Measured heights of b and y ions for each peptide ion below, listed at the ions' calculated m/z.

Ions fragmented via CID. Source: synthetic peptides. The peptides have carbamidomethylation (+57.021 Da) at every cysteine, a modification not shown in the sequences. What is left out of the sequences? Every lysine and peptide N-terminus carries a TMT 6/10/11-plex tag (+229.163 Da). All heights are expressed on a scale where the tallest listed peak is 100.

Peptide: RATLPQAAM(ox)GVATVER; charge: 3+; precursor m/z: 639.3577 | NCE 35
448.7794  71 = b6^2
484.2979  57 = b7^2
504.2776  14 = y4
519.8165  100 = b8^2
575.3148  57 = y5
593.3342  57 = b9^2
621.8450  29 = b10^2
623.3165  43 = y12^2
671.4402  57 = b4
674.3832  29 = y6
706.8977  14 = b12^2
731.4046  71 = y7
871.4771  43 = b15^2
878.4400  29 = y8
949.4772  14 = y9

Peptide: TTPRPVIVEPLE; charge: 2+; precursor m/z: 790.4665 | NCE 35
261.1445  6 = y2
331.2179  4 = b1
358.1973  20 = y3
432.2656  7 = b2
441.2740  2 = b6^2
487.2399  6 = y4
497.8160  9 = b7^2
526.3110  2 = y9^2
529.3184  3 = b3
547.3502  20 = b8^2
586.3083  3 = y5
611.8715  57 = b9^2
625.3611  3 = y11^2
660.3979  63 = b10^2
685.4194  10 = b4
699.3923  3 = y6
716.9399  100 = b11^2
782.4722  15 = b5
881.5406  3 = b6
895.5135  2 = y8
994.6247  10 = b7
1093.6931  23 = b8
1148.6674  10 = y10
1222.7357  54 = b9
1249.7151  5 = y11

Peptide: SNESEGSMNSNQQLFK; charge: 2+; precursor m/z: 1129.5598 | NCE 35
317.2022  3 = b1
376.2757  39 = y1
431.2452  16 = b2
523.3442  63 = y2
560.2878  54 = b3
604.3353  4 = y8^2
636.4282  39 = y3
647.3198  28 = b4
669.8555  3 = y9^2
713.3715  3 = y10^2
764.4868  29 = y4
776.3624  93 = b5
806.4036  9 = y12^2
833.3839  30 = b6
892.5453  39 = y5
920.4159  46 = b7
971.4623  5 = y15^2
1006.5883  33 = y6
1051.4563  63 = b8
1093.6204  57 = y7
1165.4993  41 = b9
1207.6632  41 = y8
1252.5314  24 = b10
1338.7037  36 = y9
1366.5742  25 = b11
1425.7357  18 = y10
1482.7572  100 = y11
1494.6328  25 = b12
1611.7998  16 = y12
1622.6914  46 = b13
1698.8319  41 = y13
1735.7755  36 = b14
1827.8744  7 = y14
1882.8439  37 = b15
1941.9174  7 = y15

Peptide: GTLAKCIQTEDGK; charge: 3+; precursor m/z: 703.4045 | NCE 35
287.1917  2 = b1
376.2757  2 = y1
388.2393  3 = b2
433.2972  54 = y2
465.3128  10 = b5^2
501.3234  6 = b3
545.3282  24 = b6^2
548.3242  11 = y3
572.3605  5 = b4
601.8702  23 = b7^2
665.8995  42 = b8^2
677.3668  10 = y4
716.4233  8 = b9^2
768.9265  4 = y9^2
778.4144  18 = y5
780.9446  18 = b10^2
804.4450  8 = y10^2
838.4581  100 = b11^2
860.9870  4 = y11^2
866.9688  2 = b12^2
906.4730  7 = y6
911.5109  5 = y12^2
929.6184  2 = b5
1019.5571  4 = y7
1089.6490  1 = b6
1179.5876  3 = y8
1202.7332  2 = b7

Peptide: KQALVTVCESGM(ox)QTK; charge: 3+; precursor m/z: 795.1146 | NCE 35
358.2470  5 = b2^2
376.2757  32 = y1
376.7123  9 = y4^2
393.7655  14 = b3^2
450.3076  23 = b4^2
477.3234  27 = y2
499.8418  45 = b5^2
550.3656  77 = b6^2
587.4281  9 = b1
593.2757  9 = y8^2
599.8998  68 = b7^2
605.3820  27 = y3
679.9152  50 = b8^2
693.3337  9 = y10^2
742.8680  23 = y11^2
744.4365  100 = b9^2
752.4174  9 = y4
786.5238  14 = b3
787.9525  18 = b10^2
809.4388  23 = y5
816.4632  32 = b11^2
889.9809  36 = b12^2
896.4709  36 = y6
898.9578  9 = y14^2
899.6078  9 = b4
954.0102  32 = b13^2
998.6763  18 = b5
1004.5340  18 = b14^2
1025.5134  18 = y7
1099.7240  9 = b6
1185.5441  36 = y8
1198.7924  14 = b7
1284.6125  9 = y9
1358.8230  5 = b8
1385.6603  14 = y10

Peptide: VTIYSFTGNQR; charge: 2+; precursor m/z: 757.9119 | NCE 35
288.1484  1 = y5^2
303.1775  3 = y2
329.2386  30 = b1
417.2205  2 = y3
430.2863  29 = b2
474.2419  6 = y4
543.3704  33 = b3
575.2896  10 = y5
706.4337  32 = b4
722.3580  13 = y6
793.4657  20 = b5
809.3900  32 = y7
940.5341  11 = b6
972.4534  71 = y8
1041.5818  17 = b7
1085.5375  29 = y9
1098.6033  5 = b8
1186.5851  100 = y10
1212.6462  11 = b9
1340.7048  8 = b10

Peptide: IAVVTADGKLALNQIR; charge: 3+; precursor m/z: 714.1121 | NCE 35
343.2543  6 = b1
414.2914  7 = b2
513.3598  10 = b3
530.3045  2 = y4
592.8875  1 = y8^2
612.4282  11 = b4
621.3982  100 = y9^2
643.3886  4 = y5
657.4133  7 = b9^2
678.9117  4 = y10^2
749.4739  9 = b11^2
764.9540  6 = y12^2
784.5130  1 = b6
806.0159  6 = b12^2
814.4883  6 = y13^2
827.5098  3 = y7
863.0374  4 = b13^2
864.0225  9 = y14^2
899.5400  50 = b7
927.0667  9 = b14^2
956.5614  9 = b8
983.6087  9 = b15^2
1241.7891  1 = y9